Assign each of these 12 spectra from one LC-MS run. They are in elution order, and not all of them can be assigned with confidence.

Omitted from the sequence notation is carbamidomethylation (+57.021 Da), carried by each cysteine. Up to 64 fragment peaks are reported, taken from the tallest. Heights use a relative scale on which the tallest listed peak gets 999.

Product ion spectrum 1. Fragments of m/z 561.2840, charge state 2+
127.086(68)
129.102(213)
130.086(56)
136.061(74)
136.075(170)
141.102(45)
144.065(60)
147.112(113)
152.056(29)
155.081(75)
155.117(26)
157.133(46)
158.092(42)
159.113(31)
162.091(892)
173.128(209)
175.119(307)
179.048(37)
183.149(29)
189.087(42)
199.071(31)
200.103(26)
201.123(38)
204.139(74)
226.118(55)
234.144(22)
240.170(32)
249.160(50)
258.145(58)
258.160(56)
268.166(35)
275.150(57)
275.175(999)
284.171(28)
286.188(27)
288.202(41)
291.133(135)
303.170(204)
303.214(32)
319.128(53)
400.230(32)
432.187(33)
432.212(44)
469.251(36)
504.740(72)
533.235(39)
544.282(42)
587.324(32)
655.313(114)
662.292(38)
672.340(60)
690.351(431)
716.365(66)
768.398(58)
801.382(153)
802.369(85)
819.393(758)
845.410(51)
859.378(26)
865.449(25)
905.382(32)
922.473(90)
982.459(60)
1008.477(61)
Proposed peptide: (+26.02)-LYEEGSNKR (45%)
Peak labels: 275.175 (a_2), 819.393 (y_7), 690.351 (y_6), 175.119 (y_1), 303.170 (b_2), 136.075 (imm. Y), 801.382 (y_7-18), 802.369 (y_7-17), 982.459 (y_8), 672.340 (y_6-18), 432.212 (b_3), 158.092 (y_1-17), 544.282 (y_5-17), 303.214 (y_2), 400.230 (y_3-17), 286.188 (y_2-17)

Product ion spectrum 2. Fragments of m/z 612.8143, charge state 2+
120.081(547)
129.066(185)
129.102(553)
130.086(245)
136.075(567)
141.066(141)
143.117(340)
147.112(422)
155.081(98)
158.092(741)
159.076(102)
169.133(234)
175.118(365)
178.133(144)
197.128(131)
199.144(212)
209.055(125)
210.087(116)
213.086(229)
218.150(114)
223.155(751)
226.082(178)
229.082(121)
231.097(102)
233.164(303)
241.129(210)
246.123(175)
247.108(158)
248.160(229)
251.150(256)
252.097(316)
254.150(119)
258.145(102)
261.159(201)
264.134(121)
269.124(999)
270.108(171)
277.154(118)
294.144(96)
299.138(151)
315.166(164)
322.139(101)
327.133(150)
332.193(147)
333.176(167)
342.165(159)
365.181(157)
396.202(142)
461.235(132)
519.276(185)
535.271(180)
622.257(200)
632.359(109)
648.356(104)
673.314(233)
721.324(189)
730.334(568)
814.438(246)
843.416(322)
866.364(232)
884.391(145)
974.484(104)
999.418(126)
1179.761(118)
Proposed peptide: (+26.02)-NQLLGPDENAK (85%)
Calculated monoisotopic mass: 1223.6146 Da; Precursor mass error: -0.5 ppm
Peak labels: 269.124 (b_2), 730.334 (y_7), 129.102 (y_1-18), 147.112 (y_1), 843.416 (y_8), 252.097 (b_2-17), 130.086 (y_1-17), 673.314 (y_6), 241.129 (a_2), 270.108 (GPD internal), 315.166 (y_3-17), 365.181 (b_3-17), 332.193 (y_3), 141.066 (b_1), 461.235 (y_4), 218.150 (y_2)

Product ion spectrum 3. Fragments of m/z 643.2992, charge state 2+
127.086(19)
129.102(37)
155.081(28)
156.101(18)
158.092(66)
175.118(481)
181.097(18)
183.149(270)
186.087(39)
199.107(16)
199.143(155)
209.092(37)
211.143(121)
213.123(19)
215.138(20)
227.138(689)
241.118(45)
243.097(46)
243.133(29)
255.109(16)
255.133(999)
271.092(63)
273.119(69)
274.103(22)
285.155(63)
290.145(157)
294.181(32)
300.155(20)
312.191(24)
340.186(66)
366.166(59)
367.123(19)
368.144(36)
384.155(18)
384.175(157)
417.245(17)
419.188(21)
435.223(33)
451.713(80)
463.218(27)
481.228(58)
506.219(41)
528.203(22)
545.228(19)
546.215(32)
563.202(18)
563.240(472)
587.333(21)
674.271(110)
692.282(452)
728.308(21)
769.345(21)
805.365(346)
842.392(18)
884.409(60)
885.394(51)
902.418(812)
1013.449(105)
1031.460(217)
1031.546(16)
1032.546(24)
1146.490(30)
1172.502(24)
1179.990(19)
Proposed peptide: (+26.02)-IDEPLEGSEDR (85%)
Calculated monoisotopic mass: 1284.5834 Da; Precursor mass error: +0.4 ppm
Peak labels: 255.133 (b_2), 902.418 (y_8), 227.138 (a_2), 175.118 (y_1), 563.240 (y_5), 692.282 (y_6), 805.365 (y_7), 183.149 (PL-28 internal), 1031.460 (y_9), 290.145 (y_2), 384.175 (b_3), 211.143 (PL internal), 674.271 (y_6-18), 1013.449 (y_9-18), 451.713 (y_8(2+)), 273.119 (y_2-17), 340.186 (EPL internal), 158.092 (y_1-17), 884.409 (y_8-18), 366.166 (b_3-18), 481.228 (b_4), 885.394 (y_8-17), 506.219 (y_4), 546.215 (y_5-17), 1146.490 (y_10), 243.133 (LE internal), 463.218 (b_4-18), 274.103 (EGS internal), 419.188 (y_3), 215.138 (LE-28 internal), 300.155 (LEG internal), 545.228 (y_5-18)

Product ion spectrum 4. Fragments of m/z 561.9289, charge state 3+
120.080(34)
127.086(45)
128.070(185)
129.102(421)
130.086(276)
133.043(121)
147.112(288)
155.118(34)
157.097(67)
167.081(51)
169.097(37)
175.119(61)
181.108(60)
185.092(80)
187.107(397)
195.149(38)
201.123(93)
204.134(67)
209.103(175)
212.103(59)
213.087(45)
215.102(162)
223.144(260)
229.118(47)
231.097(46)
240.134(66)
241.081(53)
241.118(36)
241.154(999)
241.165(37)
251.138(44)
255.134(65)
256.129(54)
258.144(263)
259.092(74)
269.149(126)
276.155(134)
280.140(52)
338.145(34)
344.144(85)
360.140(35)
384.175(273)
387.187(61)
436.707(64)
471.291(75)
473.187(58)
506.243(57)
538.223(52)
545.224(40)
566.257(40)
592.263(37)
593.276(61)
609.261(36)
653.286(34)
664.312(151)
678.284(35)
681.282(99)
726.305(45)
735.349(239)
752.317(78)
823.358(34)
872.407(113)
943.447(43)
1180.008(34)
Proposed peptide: (+26.02)-ELDVEEAHAASTEEK (90%)
Calculated monoisotopic mass: 1682.7635 Da; Precursor mass error: +0.8 ppm
Peak labels: 241.154 (a_2), 129.102 (y_1-18), 187.107 (DV-28 internal), 147.112 (y_1), 130.086 (y_1-17), 384.175 (b_3), 258.144 (y_2-18), 735.349 (y_7), 128.070 (a_1), 209.103 (AH internal), 215.102 (DV internal), 664.312 (y_6), 276.155 (y_2), 269.149 (b_2), 872.407 (y_8), 201.123 (LD-28 internal), 344.144 (DVE internal), 259.092 (EE internal), 436.707 (y_8(2+)), 387.187 (y_3-18), 593.276 (y_5), 181.108 (AH-28 internal), 473.187 (DVEE internal), 506.243 (y_4), 241.081 (EE-18 internal), 280.140 (AHA internal), 229.118 (LD internal), 231.097 (TE internal), 213.087 (TE-18 internal), 251.138 (b_2-18), 943.447 (y_9), 592.263 (y_11-18(2+)), 360.140 (TEE internal), 338.145 (EAH internal)

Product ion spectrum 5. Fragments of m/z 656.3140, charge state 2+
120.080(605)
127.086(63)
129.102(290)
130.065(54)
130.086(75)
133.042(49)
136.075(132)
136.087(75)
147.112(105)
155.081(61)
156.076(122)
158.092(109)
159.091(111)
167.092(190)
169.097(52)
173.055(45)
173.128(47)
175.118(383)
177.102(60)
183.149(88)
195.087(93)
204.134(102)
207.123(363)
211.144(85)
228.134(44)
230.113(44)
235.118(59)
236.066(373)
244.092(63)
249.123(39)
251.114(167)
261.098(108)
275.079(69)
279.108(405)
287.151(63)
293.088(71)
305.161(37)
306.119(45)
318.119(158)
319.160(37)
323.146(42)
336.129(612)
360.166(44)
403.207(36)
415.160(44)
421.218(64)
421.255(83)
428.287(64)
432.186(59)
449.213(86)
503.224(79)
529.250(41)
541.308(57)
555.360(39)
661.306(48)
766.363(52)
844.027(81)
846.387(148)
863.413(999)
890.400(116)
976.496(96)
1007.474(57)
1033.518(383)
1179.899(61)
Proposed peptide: (+26.02)-DHGLPGYNAWR (70%)
Peak labels: 863.413 (y_7), 336.129 (b_3), 279.108 (b_2), 1033.518 (y_9), 175.118 (y_1), 167.092 (HG-28 internal), 251.114 (a_2), 318.119 (b_3-18), 846.387 (y_7-17), 136.075 (imm. Y), 159.091 (imm. W), 158.092 (y_1-17), 261.098 (b_2-18), 976.496 (y_8), 195.087 (HG internal), 183.149 (LP-28 internal), 449.213 (b_4), 211.144 (LP internal), 503.224 (PGYNA internal), 421.218 (a_4), 127.086 (PG-28 internal), 155.081 (PG internal), 432.186 (b_8-17(2+)), 529.250 (y_4-17)

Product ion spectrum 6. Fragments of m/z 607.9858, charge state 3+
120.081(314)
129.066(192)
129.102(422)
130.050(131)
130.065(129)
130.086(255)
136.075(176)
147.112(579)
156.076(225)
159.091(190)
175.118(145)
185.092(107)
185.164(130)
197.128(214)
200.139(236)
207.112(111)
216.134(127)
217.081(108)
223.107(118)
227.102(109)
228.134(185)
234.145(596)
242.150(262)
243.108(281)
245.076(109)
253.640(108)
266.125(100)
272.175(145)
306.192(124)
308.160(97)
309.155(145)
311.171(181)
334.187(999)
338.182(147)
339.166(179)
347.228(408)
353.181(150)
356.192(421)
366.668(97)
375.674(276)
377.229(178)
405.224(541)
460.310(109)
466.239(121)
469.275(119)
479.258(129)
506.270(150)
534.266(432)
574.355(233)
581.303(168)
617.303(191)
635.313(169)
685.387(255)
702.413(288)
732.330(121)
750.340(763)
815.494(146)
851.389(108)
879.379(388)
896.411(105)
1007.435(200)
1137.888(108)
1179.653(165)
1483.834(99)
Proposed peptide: (+26.02)-LGHAETDEQLQNIISK (90%)
Calculated monoisotopic mass: 1820.9268 Da; Precursor mass error: +4.8 ppm
Peak labels: 334.187 (b_3), 750.340 (b_7), 234.145 (y_2), 147.112 (y_1), 405.224 (b_4), 534.266 (b_5), 129.102 (y_1-18), 356.192 (LQN internal), 347.228 (y_3), 879.379 (b_8), 702.413 (y_6), 243.108 (QN internal), 375.674 (b_7(2+)), 242.150 (QL internal), 130.086 (y_1-17), 685.387 (y_6-17), 200.139 (NI-28 internal), 574.355 (y_5), 197.128 (b_2), 1007.435 (b_9), 617.303 (b_6-18), 228.134 (NI internal), 377.229 (a_4), 635.313 (b_6), 506.270 (a_5), 815.494 (y_7), 309.155 (b_6-18(2+)), 216.134 (y_2-18), 306.192 (a_3), 732.330 (b_7-18), 469.275 (LQNI internal), 460.310 (y_4), 245.076 (DE internal), 851.389 (a_8), 217.081 (TD internal), 266.125 (GHA internal), 366.668 (b_7-18(2+))

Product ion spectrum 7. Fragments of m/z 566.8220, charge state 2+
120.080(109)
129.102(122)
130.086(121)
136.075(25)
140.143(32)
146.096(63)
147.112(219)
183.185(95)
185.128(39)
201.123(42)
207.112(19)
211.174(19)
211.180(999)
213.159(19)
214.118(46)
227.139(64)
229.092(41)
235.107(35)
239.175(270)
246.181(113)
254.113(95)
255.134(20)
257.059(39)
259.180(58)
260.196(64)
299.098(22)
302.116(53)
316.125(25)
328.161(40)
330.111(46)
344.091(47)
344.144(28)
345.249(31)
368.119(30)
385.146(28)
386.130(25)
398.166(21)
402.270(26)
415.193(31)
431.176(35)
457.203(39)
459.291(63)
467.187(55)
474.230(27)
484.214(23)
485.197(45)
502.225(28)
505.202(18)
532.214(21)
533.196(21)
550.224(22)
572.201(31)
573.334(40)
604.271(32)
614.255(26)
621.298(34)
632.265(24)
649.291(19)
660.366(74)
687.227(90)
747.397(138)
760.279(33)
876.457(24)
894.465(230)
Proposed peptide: (+26.02)-VLFSSNGGVVK (80%)
Peak labels: 211.180 (a_2), 239.175 (b_2), 894.465 (y_9), 147.112 (y_1), 747.397 (y_8), 129.102 (y_1-18), 130.086 (y_1-17), 246.181 (y_2), 120.080 (imm. F), 660.366 (y_7), 459.291 (y_5), 214.118 (GGV internal), 229.092 (NGG internal), 328.161 (NGGV internal), 573.334 (y_6), 235.107 (FS internal), 345.249 (y_3), 402.270 (y_4), 316.125 (SNGG internal), 876.457 (y_9-18), 207.112 (FS-28 internal)

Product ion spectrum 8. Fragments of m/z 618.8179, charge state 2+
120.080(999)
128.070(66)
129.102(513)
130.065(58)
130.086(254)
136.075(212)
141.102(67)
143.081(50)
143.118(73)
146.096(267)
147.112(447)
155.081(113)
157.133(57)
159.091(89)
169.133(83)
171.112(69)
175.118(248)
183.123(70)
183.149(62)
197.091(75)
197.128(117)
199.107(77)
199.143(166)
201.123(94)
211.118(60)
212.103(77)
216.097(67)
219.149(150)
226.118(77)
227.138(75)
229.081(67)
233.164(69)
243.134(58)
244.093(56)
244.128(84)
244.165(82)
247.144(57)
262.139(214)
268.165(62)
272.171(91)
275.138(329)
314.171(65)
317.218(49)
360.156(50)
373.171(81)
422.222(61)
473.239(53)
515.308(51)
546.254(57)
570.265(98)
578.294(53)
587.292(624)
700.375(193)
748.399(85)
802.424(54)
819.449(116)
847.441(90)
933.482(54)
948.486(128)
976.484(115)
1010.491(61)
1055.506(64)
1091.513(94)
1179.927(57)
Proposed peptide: (+26.02)-LSDFGLCTGLK (85%)
Calculated monoisotopic mass: 1235.6220 Da; Precursor mass error: -0.6 ppm
Peak labels: 120.080 (imm. F), 129.102 (y_1-18), 147.112 (y_1), 130.086 (y_1-17), 199.143 (a_2), 748.399 (y_7), 227.138 (b_2), 314.171 (a_3), 1010.491 (y_9), 546.254 (b_5), 578.294 (y_5), 317.218 (y_3)
Another precursor seems to contribute: RAPFDLFENK, charge 2, m/z 618.82; its peaks: 587.292 (b_5), 700.375 (b_6), 847.441 (b_7), 976.484 (b_8)

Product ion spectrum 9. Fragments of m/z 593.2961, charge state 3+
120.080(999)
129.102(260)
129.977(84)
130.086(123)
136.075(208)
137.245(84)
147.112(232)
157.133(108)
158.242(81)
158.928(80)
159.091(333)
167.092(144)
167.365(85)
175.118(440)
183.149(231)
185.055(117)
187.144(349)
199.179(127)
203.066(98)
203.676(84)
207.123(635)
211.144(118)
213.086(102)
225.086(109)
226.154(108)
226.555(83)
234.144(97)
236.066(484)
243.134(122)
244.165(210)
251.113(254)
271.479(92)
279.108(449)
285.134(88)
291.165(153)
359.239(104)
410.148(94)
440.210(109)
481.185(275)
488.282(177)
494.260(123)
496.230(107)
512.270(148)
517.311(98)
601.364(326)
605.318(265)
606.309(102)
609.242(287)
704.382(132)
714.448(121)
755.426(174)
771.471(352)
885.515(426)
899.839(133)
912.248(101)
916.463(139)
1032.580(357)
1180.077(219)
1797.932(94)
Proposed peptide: (+26.02)-DHMAQHFNGLLEIAR (85%)
Calculated monoisotopic mass: 1776.8730 Da; Precursor mass error: -3.7 ppm
Peak labels: 120.080 (imm. F), 279.108 (b_2), 175.118 (y_1), 885.515 (y_8), 1032.580 (y_9), 771.471 (y_7), 601.364 (y_5), 609.242 (b_5), 481.185 (b_4), 251.113 (a_2), 488.282 (y_4), 714.448 (y_6), 359.239 (y_3), 410.148 (b_3)

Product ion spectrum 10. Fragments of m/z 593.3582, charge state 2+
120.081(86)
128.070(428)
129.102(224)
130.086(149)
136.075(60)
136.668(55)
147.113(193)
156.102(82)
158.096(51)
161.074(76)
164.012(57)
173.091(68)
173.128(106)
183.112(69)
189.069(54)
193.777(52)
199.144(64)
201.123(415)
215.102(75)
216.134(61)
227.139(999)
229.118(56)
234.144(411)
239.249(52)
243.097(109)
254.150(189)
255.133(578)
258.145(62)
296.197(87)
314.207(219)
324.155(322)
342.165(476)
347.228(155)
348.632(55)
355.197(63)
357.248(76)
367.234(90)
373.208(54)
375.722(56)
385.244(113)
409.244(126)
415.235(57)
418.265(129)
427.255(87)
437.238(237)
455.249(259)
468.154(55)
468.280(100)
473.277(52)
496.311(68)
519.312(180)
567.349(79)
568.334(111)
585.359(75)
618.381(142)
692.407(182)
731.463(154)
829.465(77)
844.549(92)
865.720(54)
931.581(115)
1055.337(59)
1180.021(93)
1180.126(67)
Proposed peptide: (+26.02)-VESLLVTAISK (90%)
Calculated monoisotopic mass: 1184.7016 Da; Precursor mass error: +0.2 ppm
Peak labels: 227.139 (a_2), 255.133 (b_2), 342.165 (b_3), 201.123 (SL internal), 234.144 (y_2), 324.155 (b_3-18), 455.249 (b_4), 437.238 (b_4-18), 129.102 (y_1-18), 314.207 (SLL internal), 147.113 (y_1), 519.312 (y_5), 347.228 (y_3), 731.463 (y_7), 130.086 (y_1-17), 618.381 (y_6), 418.265 (y_4), 931.581 (y_9), 385.244 (LVTA internal), 568.334 (b_5), 173.128 (SL-28 internal), 844.549 (y_8), 296.197 (SLL-18 internal), 427.255 (a_4), 183.112 (SL-18 internal), 173.091 (TA internal), 216.134 (y_2-18), 373.208 (TAIS internal)

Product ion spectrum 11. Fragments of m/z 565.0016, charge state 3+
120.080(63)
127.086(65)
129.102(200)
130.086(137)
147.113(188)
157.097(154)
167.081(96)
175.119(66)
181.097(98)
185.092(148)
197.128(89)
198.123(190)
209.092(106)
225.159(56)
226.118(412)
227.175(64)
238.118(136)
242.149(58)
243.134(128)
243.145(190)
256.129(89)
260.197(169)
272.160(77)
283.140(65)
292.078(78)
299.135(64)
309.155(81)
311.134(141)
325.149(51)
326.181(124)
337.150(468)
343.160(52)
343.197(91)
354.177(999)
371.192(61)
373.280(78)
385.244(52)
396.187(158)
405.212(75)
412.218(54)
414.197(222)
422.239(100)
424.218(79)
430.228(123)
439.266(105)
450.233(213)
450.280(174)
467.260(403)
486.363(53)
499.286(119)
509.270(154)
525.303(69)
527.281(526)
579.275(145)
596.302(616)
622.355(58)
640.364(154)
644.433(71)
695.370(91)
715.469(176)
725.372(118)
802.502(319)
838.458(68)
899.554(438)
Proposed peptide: (+26.02)-QAQIEVVPSASALIIK (90%)
Calculated monoisotopic mass: 1691.9822 Da; Precursor mass error: +0.5 ppm
Peak labels: 354.177 (b_3), 596.302 (b_5), 527.281 (PSASAL internal), 337.150 (b_3-17), 899.554 (y_9), 226.118 (b_2), 467.260 (b_4), 802.502 (y_8), 414.197 (PSASA internal), 450.233 (b_4-17), 129.102 (y_1-18), 198.123 (a_2), 147.113 (y_1), 715.469 (y_7), 450.280 (y_9(2+)), 260.197 (y_2), 157.097 (PS-28 internal), 185.092 (PS internal), 579.275 (b_5-17), 130.086 (y_1-17), 238.118 (PSA-18 internal), 243.134 (IE internal), 326.181 (a_3), 209.092 (b_2-17), 439.266 (a_4), 167.081 (PS-18 internal), 695.370 (b_6), 343.197 (ASAL internal), 256.129 (PSA internal), 197.128 (VP internal), 373.280 (y_3), 272.160 (SAL internal), 644.433 (y_6), 127.086 (a_1), 227.175 (LI internal), 371.192 (QIE internal), 242.149 (QI internal), 486.363 (y_4), 343.160 (PSAS internal), 385.244 (SALI internal)

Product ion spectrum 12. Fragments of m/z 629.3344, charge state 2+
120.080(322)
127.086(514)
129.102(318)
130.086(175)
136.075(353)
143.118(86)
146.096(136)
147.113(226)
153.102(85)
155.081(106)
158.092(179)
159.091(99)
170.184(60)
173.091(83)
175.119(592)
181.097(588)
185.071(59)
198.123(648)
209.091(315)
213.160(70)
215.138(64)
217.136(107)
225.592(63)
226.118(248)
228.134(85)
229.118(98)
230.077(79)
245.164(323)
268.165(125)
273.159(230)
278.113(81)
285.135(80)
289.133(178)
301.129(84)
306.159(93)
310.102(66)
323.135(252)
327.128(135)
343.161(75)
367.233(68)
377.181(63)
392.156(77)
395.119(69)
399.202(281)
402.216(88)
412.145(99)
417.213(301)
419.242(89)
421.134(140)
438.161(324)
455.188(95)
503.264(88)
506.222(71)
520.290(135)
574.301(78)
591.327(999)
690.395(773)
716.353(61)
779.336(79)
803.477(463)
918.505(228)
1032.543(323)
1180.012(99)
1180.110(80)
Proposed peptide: (+26.02)-QANDLVATLMR (90%)
Calculated monoisotopic mass: 1256.6547 Da; Precursor mass error: -0.4 ppm
Peak labels: 591.327 (y_5), 690.395 (y_6), 198.123 (a_2), 175.119 (y_1), 127.086 (a_1), 803.477 (y_7), 438.161 (b_4-17), 1032.543 (y_9), 209.091 (b_2-17), 417.213 (ATLM internal), 323.135 (b_3-17), 226.118 (b_2), 918.505 (y_8), 158.092 (y_1-17), 289.133 (y_2-17), 520.290 (y_4), 155.081 (b_1), 229.118 (DL internal), 455.188 (b_4), 306.159 (y_2), 419.242 (y_3), 503.264 (y_4-17), 402.216 (y_3-17), 173.091 (AT internal), 230.077 (ND internal), 574.301 (y_5-17), 343.161 (NDL internal), 213.160 (LV internal), 215.138 (TL internal)

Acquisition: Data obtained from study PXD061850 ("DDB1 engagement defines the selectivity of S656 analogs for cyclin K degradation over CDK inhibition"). The biological material was derived from Homo sapiens. The sample: strain: OCI-AML5; material: cells. The protease here was trypsin. Instrument: Q Exactive HF, HCD.